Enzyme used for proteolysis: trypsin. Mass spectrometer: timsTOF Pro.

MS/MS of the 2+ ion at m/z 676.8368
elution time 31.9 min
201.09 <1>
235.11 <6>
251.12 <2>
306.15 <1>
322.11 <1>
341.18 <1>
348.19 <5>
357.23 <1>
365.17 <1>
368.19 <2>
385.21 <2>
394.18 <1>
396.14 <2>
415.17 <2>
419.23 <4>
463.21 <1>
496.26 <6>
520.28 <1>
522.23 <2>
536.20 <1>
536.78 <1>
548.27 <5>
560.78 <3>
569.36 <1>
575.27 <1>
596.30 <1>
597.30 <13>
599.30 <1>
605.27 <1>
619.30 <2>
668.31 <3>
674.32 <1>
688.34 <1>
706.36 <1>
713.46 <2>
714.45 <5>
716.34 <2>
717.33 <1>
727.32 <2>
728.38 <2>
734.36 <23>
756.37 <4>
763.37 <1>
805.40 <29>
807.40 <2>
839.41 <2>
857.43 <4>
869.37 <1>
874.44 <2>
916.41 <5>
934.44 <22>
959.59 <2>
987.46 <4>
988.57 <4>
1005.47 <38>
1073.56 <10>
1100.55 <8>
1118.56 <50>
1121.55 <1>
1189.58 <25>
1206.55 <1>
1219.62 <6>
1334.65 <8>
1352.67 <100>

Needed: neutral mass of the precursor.
It comes to 1351.659 Da, via (m/z − 1.00728) × 2.

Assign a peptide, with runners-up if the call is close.
YALAEAHTTYGR, probability 99%

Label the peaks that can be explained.
235.11: b2 | 348.19: b3 | 385.21: ALAE internal | 419.23: b4 | 496.26: y4 | 548.27: b5 | 597.30: y5 | 619.30: b6 | 668.31: prec-NH3++ | 716.34: y6-H2O | 717.33: y6-NH3 | 728.38: a7 | 734.36: y6 | 756.37: b7 | 805.40: y7 | 839.41: b8-H2O | 916.41: y8-H2O | 934.44: y8 | 987.46: y9-H2O | 1005.47: y9 | 1100.55: y10-H2O | 1118.56: y10 | 1189.58: y11 | 1352.67: prec

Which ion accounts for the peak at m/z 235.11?
You are looking at b2 at m/z 235.11, which corresponds to the first 2 residues (YA), charge 1+.

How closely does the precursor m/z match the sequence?
The computed m/z is 676.8333; the error is therefore +5.2 ppm.

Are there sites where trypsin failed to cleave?
Count: 0.

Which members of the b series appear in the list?
b2, b3, b4, b5, b6 and b7.